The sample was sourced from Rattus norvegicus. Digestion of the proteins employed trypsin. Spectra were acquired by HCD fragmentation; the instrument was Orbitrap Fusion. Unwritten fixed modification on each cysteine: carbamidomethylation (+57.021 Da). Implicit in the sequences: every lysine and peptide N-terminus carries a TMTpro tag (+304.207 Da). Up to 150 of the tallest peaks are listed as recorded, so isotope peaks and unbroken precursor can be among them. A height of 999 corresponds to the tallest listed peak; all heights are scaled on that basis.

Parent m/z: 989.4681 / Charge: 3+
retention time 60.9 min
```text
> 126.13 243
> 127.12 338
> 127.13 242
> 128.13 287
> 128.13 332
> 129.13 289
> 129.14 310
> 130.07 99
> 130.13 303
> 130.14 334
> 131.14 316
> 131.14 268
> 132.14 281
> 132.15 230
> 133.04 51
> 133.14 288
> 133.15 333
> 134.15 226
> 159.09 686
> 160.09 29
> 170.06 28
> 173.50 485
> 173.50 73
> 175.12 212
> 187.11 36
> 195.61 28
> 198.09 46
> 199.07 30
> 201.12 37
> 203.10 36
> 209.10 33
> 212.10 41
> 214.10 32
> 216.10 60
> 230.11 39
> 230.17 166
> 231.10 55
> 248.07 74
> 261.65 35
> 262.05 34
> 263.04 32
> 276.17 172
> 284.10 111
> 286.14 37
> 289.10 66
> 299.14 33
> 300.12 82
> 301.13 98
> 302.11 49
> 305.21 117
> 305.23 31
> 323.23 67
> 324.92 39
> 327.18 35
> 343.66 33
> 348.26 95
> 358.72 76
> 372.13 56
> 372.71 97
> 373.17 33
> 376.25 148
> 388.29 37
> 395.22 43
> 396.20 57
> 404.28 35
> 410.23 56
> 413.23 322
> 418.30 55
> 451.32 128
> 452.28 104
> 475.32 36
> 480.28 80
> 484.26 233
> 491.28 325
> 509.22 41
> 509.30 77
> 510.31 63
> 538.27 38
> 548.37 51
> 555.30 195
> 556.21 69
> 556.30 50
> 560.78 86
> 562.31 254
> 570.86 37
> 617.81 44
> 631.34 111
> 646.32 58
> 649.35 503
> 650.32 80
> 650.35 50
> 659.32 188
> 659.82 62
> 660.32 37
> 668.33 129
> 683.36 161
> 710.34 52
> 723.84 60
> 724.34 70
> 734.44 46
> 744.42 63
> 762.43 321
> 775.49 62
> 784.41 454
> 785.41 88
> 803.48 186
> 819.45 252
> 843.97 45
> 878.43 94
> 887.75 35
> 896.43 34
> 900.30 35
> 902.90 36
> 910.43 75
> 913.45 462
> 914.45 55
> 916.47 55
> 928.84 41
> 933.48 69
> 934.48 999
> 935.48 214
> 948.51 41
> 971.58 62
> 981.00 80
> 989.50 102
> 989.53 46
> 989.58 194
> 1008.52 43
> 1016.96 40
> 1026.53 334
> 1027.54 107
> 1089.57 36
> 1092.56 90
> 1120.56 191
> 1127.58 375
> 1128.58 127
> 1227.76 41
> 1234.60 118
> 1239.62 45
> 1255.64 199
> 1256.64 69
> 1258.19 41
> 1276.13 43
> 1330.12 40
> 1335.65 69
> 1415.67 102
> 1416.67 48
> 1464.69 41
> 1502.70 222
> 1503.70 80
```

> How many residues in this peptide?
24 residues in total.

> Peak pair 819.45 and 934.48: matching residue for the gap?
Peak-to-peak difference 115.03; matches aspartate (D), residue mass 115.03.

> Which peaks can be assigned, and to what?
175.12 = y1 +R, 276.17 = y2 +T, 413.23 = y3 +H, 484.26 = y4 +A, 555.30 = y5 +A, 683.36 = y6 +Q, 784.41 = y7 +T, 913.45 = y8 +E, 1026.53 = y9 +L, 1127.58 = y10 +T, 1255.64 = y11 +Q, 1415.67 = y12 +C, 1502.70 = y13 +S, 1016.96 = y17++, 376.25 = b1 +A, 491.28 = b2 +D, 562.31 = b3 +A, 649.35 = b4 +S, 762.43 = b5 +L, 819.45 = b6 +G, 934.48 = b7 +D, 1120.56 = b8 +W, 1234.60 = b9 +N, 1335.65 = b10 +T, 1464.69 = b11 +E, 395.22 = y3-H2O, 396.20 = y3-NH3, 538.27 = y5-NH3, 896.43 = y8-NH3, 1008.52 = y9-H2O, 631.34 = b4-H2O, 744.42 = b5-H2O, 916.47 = b7-H2O, 348.26 = a1, 734.44 = a5, 1092.56 = a8, 198.09 = int(NT-H2O), 201.12 = int(SL), 203.10 = int(TE-CO), 209.10 = int(AH), 212.10 = int(QT-H2O), 216.10 = int(NT), 230.11 = int(QT), 231.10 = int(TE), 248.07 = int(SC), 286.14 = int(LGD), 289.10 = int(CQ), 301.13 = int(WN), 302.11 = int(DW), 373.17 = int(SLGD), 133.04 = Imm-C(cam), 159.09 = Imm-W, 305.21 = intact tag, 126.13 = reporter, 127.12 = reporter, 127.13 = reporter, 128.13 = reporter, 128.13 = reporter, 129.13 = reporter, 129.14 = reporter, 130.13 = reporter, 130.14 = reporter, 131.14 = reporter, 131.14 = reporter, 132.14 = reporter, 132.15 = reporter, 133.14 = reporter, 133.15 = reporter, 134.15 = reporter, 160.09 = Imm-W iso1, 556.30 = y5 iso1, 650.35 = b4 iso1, 785.41 = y7 iso1, 914.45 = y8 iso1, 935.48 = b7 iso1, 1027.54 = y9 iso1, 1128.58 = y10 iso1, 1256.64 = y11 iso1, 1416.67 = y12 iso1, 1503.70 = y13 iso1

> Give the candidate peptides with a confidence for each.
ADASLGDWNTESCQTLETQAAHTR (confidence 99%)

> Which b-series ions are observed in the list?
b1, b2, b3, b4, b5, b6, b7, b8, b9, b10 and b11.

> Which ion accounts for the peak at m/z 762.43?
The annotation at m/z 762.43 is b5, which stands for the first 5 residues (ADASL), charge 1+.

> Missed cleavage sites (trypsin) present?
There are none.